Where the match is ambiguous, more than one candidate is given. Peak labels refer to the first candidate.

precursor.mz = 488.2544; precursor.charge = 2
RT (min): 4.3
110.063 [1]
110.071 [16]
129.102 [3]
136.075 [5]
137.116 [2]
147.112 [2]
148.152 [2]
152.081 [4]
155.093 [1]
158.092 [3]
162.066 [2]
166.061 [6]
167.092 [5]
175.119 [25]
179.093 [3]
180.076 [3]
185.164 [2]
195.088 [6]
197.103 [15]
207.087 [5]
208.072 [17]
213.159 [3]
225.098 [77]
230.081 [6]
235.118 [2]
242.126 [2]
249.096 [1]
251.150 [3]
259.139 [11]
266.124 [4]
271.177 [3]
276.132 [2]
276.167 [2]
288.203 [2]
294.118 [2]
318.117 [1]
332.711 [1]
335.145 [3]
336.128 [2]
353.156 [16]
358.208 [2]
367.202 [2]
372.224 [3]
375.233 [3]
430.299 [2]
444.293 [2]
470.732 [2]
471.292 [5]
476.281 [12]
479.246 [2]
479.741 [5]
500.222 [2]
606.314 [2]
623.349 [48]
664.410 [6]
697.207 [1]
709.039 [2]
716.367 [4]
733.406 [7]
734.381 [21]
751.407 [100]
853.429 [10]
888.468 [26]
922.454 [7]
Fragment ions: y1 +R 175.119, y2 +L 288.203, y3 +S 375.233, y4 +T 476.281, y5 +F 623.349, y6 +Q 751.407, y7 +H 888.468, b2 +SH 225.098, b3 +Q 353.156, b4 +F 500.222, y1-NH3 158.092, y2-NH3 271.177, y3-NH3 358.208, y6-NH3 734.381, y6-H2O++ 367.202, b2-H2O 207.087, b3-H2O 335.145, b3-NH3 336.128, a2 197.103, parent-H2O++ 479.246, parent-NH3++ 479.741, int(HQ) 266.124, int(QF) 276.132, H immonium 110.071
Peptide call: SHQFTSLR
Confidence: 99%
Next best: none
Chemical formula: C42H66N14O13; Monoisotopic mass: 974.4934 Da; Mass error: +0.9 ppm; Share of listed intensity explained: 73%; Cleavages seen: 7 of 7; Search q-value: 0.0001; Neutral mass: 974.494 Da; Order taken from the database: none

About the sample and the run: Proteolysis was carried out with trypsin. Source instrument: Orbitrap Fusion Lumos.